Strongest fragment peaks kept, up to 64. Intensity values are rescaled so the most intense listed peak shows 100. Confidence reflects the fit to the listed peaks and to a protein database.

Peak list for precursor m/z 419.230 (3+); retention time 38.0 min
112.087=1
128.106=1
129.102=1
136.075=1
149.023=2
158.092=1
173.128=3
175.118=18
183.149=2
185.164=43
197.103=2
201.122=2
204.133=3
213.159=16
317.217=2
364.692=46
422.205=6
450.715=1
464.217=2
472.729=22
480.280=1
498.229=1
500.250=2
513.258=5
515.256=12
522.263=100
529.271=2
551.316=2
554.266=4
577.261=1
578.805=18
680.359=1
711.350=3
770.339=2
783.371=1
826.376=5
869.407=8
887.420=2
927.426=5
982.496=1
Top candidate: VIVTDGRPQDR
Posterior probability: 99%
Mods: none; Matched intensity: 88%; Source protein: Matrilin-4 (MATN4, O95460); Taxon: Homo sapiens; Precursor neutral mass: 1254.668 Da; Residues the ladder does not order: G6-R7, P8-D10
Ions assigned:
112.087=1 [imm R-NH3]
128.106=1 [?]
129.102=1 [?]
136.075=1 [?]
149.023=2 [?]
158.092=1 [y1-NH3]
173.128=3 [int. VT-CO]
175.118=18 [y1]
183.149=2 [?]
185.164=43 [a2]
197.103=2 [?]
201.122=2 [int. VT]
204.133=3 [?]
213.159=16 [b2]
317.217=2 [?]
364.692=46 [y6²⁺]
422.205=6 [y7²⁺]
450.715=1 [?]
464.217=2 [y8-NH3²⁺]
472.729=22 [y8²⁺]
480.280=1 [?]
498.229=1 [y4-NH3]
500.250=2 [?]
513.258=5 [y9-H2O²⁺]
515.256=12 [y4]
522.263=100 [y9²⁺]
529.271=2 [?]
551.316=2 [?]
554.266=4 [?]
577.261=1 [?]
578.805=18 [y10²⁺]
680.359=1 [?]
711.350=3 [y6-NH3]
770.339=2 [?]
783.371=1 [?]
826.376=5 [y7-NH3]
869.407=8 [?]
887.420=2 [?]
927.426=5 [y8-NH3]
982.496=1 [?]

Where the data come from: The analysed material came from Homo sapiens. Ion dissociation was performed by HCD.